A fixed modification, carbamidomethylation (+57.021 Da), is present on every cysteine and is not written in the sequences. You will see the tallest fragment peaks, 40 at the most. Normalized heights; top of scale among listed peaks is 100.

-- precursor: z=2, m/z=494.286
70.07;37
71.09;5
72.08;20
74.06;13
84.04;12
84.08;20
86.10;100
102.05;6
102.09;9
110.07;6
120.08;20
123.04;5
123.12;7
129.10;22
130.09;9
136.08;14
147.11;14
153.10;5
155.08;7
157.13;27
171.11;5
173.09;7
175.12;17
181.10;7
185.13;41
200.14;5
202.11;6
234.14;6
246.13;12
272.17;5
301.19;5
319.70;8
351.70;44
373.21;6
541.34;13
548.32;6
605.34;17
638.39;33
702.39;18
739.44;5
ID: LATPGLM(ox)IR
Estimated confidence: secure, 98%
From protein: Sodium/potassium-transporting ATPase subunit beta-2 (ATP1B2, P14415)
Protein positions: 77-85
Neutral mass: 986.557 Da
Annotation: {"175.12": "y_1", "548.32": "y_4", "605.34": "y_5", "702.39": "y_6", "351.70": "y_6++", "185.13": "b_2", "541.34": "y_5-CH4SO", "638.39": "y_6-CH4SO", "319.70": "y_6-CH4SO++", "739.44": "y_7-CH4SO", "157.13": "a_2", "155.08": "internal PG", "171.11": "internal GL", "173.09": "internal AT", "70.07": "P immonium", "74.06": "T immonium", "86.10": "L/I immonium"}

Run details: The sample was sourced from Homo sapiens. Sample details: material: brain-derived extracellular vesicles (prefrontal cortex, post-mortem); clinical group: Alzheimer's disease; extract: enriched-large extracellular vesicles; brain dissociation enzyme: collagenase. Protease: trypsin. Spectra were recorded on Q Exactive using HCD fragmentation.